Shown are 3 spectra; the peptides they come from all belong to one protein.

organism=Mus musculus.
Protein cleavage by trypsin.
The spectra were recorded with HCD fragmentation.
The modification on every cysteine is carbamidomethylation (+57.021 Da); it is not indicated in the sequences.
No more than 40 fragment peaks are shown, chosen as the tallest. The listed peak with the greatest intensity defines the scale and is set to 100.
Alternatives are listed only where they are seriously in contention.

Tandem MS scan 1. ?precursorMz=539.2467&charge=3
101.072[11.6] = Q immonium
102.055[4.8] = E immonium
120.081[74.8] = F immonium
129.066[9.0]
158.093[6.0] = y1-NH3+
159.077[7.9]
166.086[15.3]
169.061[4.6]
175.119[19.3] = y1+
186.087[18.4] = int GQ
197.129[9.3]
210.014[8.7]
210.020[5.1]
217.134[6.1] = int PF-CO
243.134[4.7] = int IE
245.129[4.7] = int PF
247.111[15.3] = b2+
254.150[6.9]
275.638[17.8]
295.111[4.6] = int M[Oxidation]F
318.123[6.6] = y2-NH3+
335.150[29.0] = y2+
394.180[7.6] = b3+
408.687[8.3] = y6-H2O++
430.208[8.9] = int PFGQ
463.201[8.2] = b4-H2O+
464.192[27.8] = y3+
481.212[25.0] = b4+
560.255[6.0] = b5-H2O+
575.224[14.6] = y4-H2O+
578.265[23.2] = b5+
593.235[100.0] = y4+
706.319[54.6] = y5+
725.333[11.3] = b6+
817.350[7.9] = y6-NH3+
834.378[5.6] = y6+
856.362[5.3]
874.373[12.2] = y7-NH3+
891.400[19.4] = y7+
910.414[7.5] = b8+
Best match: VM[Oxidation]FSPFGQIEECR (high, 99%)

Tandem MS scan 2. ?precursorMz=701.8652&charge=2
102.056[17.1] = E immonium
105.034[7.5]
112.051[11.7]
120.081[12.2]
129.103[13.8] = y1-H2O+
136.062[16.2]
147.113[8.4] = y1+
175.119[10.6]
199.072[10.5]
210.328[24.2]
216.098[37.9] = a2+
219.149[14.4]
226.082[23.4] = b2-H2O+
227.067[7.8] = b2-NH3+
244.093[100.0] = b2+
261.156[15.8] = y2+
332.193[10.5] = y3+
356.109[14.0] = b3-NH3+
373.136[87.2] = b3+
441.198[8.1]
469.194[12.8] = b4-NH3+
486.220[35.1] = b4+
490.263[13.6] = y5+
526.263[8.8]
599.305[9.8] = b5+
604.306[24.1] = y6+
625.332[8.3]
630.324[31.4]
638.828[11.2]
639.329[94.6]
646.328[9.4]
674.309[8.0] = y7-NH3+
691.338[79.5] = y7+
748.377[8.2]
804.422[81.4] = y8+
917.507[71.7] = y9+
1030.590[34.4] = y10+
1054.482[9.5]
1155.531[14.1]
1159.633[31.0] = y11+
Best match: NEELLLSNGTANK (high, 99%)

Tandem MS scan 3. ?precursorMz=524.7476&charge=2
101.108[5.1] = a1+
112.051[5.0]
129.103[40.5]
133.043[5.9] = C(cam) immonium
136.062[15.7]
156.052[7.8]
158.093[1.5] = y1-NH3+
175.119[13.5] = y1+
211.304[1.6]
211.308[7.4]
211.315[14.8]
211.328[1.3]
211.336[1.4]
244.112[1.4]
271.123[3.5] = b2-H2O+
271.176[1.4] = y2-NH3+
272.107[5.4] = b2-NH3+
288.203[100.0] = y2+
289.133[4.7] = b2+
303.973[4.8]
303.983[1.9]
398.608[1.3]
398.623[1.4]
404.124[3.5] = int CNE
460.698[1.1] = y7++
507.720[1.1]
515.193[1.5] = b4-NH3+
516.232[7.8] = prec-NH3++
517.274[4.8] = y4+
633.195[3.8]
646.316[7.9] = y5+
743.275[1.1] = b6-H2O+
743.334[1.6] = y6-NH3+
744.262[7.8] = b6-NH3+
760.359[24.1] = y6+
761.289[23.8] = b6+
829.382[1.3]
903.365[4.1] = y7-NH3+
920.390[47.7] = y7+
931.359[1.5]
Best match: KCNENDIR (high, 99%)

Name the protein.
CUGBP Elav-like family member 2 (Celf2, Q9Z0H4).

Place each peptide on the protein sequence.
NEELLLSNGTANK (12-24), KCNENDIR (142-149), VMFSPFGQIEECR (150-162).

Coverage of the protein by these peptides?
34 of 508 residues covered (7%).